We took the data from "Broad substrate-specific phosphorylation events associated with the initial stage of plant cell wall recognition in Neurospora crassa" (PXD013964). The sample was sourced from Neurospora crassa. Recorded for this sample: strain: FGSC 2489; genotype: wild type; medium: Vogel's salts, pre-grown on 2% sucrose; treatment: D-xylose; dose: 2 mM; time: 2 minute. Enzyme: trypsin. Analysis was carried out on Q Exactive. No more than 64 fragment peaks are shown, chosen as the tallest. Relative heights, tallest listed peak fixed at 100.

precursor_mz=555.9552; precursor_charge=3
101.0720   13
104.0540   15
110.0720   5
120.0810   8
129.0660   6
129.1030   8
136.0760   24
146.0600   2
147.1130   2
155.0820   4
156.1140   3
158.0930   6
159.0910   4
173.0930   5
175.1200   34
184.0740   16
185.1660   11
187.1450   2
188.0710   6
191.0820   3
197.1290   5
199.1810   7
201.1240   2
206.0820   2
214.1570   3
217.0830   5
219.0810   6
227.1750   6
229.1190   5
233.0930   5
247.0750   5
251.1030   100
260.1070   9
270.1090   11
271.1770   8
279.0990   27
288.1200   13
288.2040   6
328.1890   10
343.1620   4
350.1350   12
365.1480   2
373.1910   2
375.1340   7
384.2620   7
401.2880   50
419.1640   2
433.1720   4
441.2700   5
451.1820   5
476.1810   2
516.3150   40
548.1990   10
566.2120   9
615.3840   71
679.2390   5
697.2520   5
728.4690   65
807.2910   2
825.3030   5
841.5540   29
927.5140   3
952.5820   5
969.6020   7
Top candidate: DYATDMQIIVDLLR [99%]
Molecular formula: C73H120N18O24S | Calculated mass: 1664.8444 Da | Precursor error: -0.4 ppm | Explained intensity: 87% | Cleavages seen: 12 of 13 | Measured neutral mass: 1664.844 Da
Peak identities:
101.0720  imm. Q
104.0540  imm. M
136.0760  imm. Y
155.0820  internal AT-H2O
158.0930  y1-NH3
173.0930  internal AT
175.1200  y1
199.1810  internal II-CO
201.1240  internal DL-CO
217.0830  internal TD
219.0810  internal DM-CO
227.1750  internal II
229.1190  internal DL
247.0750  internal DM
251.1030  a2
260.1070  internal MQ
270.1090  internal ATD-H2O
271.1770  y2-NH3
279.0990  b2
288.1200  internal ATD
288.2040  y2
328.1890  internal IVD
350.1350  b3
373.1910  internal MQI
375.1340  internal DMQ
384.2620  y3-NH3
401.2880  y3
419.1640  internal ATDM
433.1720  b4-H2O
441.2700  internal IIVD
451.1820  b4
476.1810  internal TDMQ
516.3150  y4
548.1990  b5-H2O
566.2120  b5
615.3840  y5
679.2390  b6-H2O
697.2520  b6
728.4690  y6
825.3030  b7
841.5540  y7
952.5820  y8-NH3
969.6020  y8